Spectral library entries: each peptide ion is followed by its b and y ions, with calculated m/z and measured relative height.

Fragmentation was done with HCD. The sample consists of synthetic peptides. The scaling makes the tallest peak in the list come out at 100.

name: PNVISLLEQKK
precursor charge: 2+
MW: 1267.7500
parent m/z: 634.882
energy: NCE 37
m/z & Relative intensity & assignment \\
147.113 & 7 & y1 \\
212.103 & 100 & b2 \\
275.208 & 10 & y2 \\
311.171 & 52 & b3 \\
403.266 & 10 & y3 \\
424.255 & 4 & b4 \\
479.800 & 1 & y8^2+ \\
511.287 & 3 & b5 \\
532.309 & 11 & y4 \\
624.372 & 2 & b6 \\
645.393 & 11 & y5 \\
758.477 & 8 & y6 \\
845.509 & 35 & y7 \\
958.593 & 24 & y8 \\
1057.662 & 11 & y9 \\
1171.704 & 8 & y10 \\
$$$$

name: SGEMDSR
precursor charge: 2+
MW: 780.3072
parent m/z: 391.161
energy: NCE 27
m/z & Relative intensity & assignment \\
145.061 & 57 & b2 \\
175.119 & 24 & y1 \\
254.613 & 2 & y4^2+ \\
262.151 & 84 & y2 \\
274.103 & 21 & b3 \\
377.178 & 60 & y3 \\
508.218 & 100 & y4 \\
637.261 & 59 & y5 \\
694.282 & 44 & y6 \\
$$$$

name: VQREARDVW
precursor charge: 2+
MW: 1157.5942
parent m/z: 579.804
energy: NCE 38
m/z & Relative intensity & assignment \\
205.097 & 34 & y1 \\
228.134 & 14 & b2 \\
304.166 & 3 & y2 \\
370.712 & 15 & b6^2+ \\
384.235 & 8 & b3 \\
428.225 & 100 & b7^2+ \\
466.241 & 6 & y7^2+ \\
477.759 & 9 & b8^2+ \\
513.278 & 11 & b4 \\
530.270 & 6 & y8^2+ \\
575.294 & 6 & y4 \\
584.315 & 4 & b5 \\
646.331 & 17 & y5 \\
775.373 & 21 & y6 \\
$$$$

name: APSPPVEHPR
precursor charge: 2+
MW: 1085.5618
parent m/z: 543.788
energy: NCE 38
m/z & Relative intensity & assignment \\
169.097 & 18 & b2 \\
175.119 & 3 & y1 \\
256.129 & 7 & b3 \\
272.172 & 11 & y2 \\
353.182 & 1 & b4 \\
367.701 & 36 & y6^2+ \\
409.231 & 13 & y3 \\
416.227 & 100 & y7^2+ \\
459.743 & 2 & y8^2+ \\
538.273 & 10 & y4 \\
637.342 & 12 & y5 \\
734.394 & 71 & y6 \\
831.447 & 37 & y7 \\
918.479 & 40 & y8 \\
1015.532 & 2 & y9 \\
$$$$

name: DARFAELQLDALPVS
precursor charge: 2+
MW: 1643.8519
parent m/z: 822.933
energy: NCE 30
m/z & Relative intensity & assignment \\
187.071 & 2 & b2 \\
205.118 & 5 & y2 \\
302.171 & 100 & y3 \\
343.172 & 3 & b3 \\
402.206 & 5 & b7^2+ \\
415.255 & 6 & y4 \\
466.235 & 19 & b8^2+ \\
522.777 & 8 & b9^2+ \\
561.278 & 4 & b5 \\
580.291 & 18 & b10^2+ \\
615.809 & 10 & b11^2+ \\
690.321 & 13 & b6 \\
720.878 & 2 & b13^2+ \\
803.405 & 13 & b7 \\
931.463 & 18 & b8 \\
1044.547 & 6 & b9 \\
1159.574 & 22 & b10 \\
1230.611 & 37 & b11 \\
1343.695 & 87 & b12 \\
$$$$

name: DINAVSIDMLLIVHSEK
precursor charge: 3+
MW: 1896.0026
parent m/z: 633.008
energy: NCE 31
m/z & Relative intensity & assignment \\
147.113 & 41 & y1 \\
229.118 & 83 & b2 \\
276.155 & 12 & y2 \\
343.161 & 56 & b3 \\
363.187 & 44 & y3 \\
414.198 & 51 & b4 \\
500.246 & 66 & y4 \\
599.315 & 68 & y5 \\
600.299 & 12 & b6 \\
692.879 & 66 & y12^2+ \\
712.399 & 76 & y6 \\
742.413 & 54 & y13^2+ \\
777.932 & 20 & y14^2+ \\
811.435 & 32 & b15^2+ \\
825.483 & 100 & y7 \\
834.953 & 37 & y15^2+ \\
938.567 & 59 & y8 \\
1069.607 & 37 & y9 \\
1184.634 & 83 & y10 \\
1185.618 & 12 & b11 \\
1384.750 & 54 & y12 \\
$$$$

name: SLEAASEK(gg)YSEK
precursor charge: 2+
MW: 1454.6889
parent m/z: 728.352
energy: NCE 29
m/z & Relative intensity & assignment \\
147.113 & 19 & y1 \\
201.123 & 78 & b2 \\
330.166 & 47 & b3 \\
363.187 & 11 & y3 \\
401.203 & 21 & b4 \\
472.240 & 9 & b5 \\
526.251 & 26 & y4 \\
628.294 & 18 & y10^2+ \\
768.389 & 22 & y5 \\
897.431 & 23 & y6 \\
984.463 & 100 & y7 \\
1055.500 & 88 & y8 \\
1126.537 & 73 & y9 \\
1255.580 & 59 & y10 \\
$$$$

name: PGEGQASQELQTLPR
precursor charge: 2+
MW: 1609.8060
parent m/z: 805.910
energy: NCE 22
m/z & Relative intensity & assignment \\
272.172 & 100 & y2 \\
284.124 & 22 & b3 \\
341.146 & 8 & b4 \\
385.256 & 30 & y3 \\
469.204 & 34 & b5 \\
486.303 & 41 & y4 \\
540.241 & 35 & b6 \\
614.362 & 30 & y5 \\
627.273 & 15 & b7 \\
727.446 & 36 & y6 \\
728.873 & 15 & y13^2+ \\
755.332 & 15 & b8 \\
757.384 & 22 & y14^2+ \\
856.489 & 28 & y7 \\
884.374 & 16 & b9 \\
984.547 & 28 & y8 \\
997.458 & 20 & b10 \\
1071.579 & 73 & y9 \\
1125.517 & 20 & b11 \\
1142.616 & 62 & y10 \\
1226.565 & 15 & b12 \\
1270.675 & 14 & y11 \\
1327.696 & 32 & y12 \\
1339.649 & 55 & b13 \\
$$$$

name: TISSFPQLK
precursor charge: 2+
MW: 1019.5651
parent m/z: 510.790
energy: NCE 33
m/z & Relative intensity & assignment \\
147.113 & 5 & y1 \\
215.139 & 21 & b2 \\
260.197 & 6 & y2 \\
302.171 & 2 & b3 \\
388.255 & 2 & y3 \\
485.308 & 62 & y4 \\
632.377 & 12 & y5 \\
719.409 & 10 & y6 \\
806.441 & 100 & y7 \\
$$$$

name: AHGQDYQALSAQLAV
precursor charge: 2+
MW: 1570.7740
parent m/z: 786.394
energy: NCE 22
m/z & Relative intensity & assignment \\
189.123 & 7 & y2 \\
209.103 & 2 & b2 \\
302.207 & 12 & y3 \\
394.183 & 1 & b4 \\
430.266 & 9 & y4 \\
436.188 & 3 & b8^2+ \\
492.730 & 8 & b9^2+ \\
501.303 & 4 & y5 \\
509.210 & 2 & b5 \\
536.246 & 10 & b10^2+ \\
571.765 & 7 & b11^2+ \\
588.335 & 9 & y6 \\
635.794 & 83 & b12^2+ \\
672.274 & 3 & b6 \\
692.336 & 100 & b13^2+ \\
701.419 & 4 & y7 \\
727.855 & 53 & b14^2+ \\
772.456 & 2 & y8 \\
800.332 & 10 & b7 \\
871.369 & 10 & b8 \\
984.453 & 31 & b9 \\
1071.485 & 8 & b10 \\
1142.522 & 8 & b11 \\
1270.581 & 15 & b12 \\
1383.665 & 3 & b13 \\
$$$$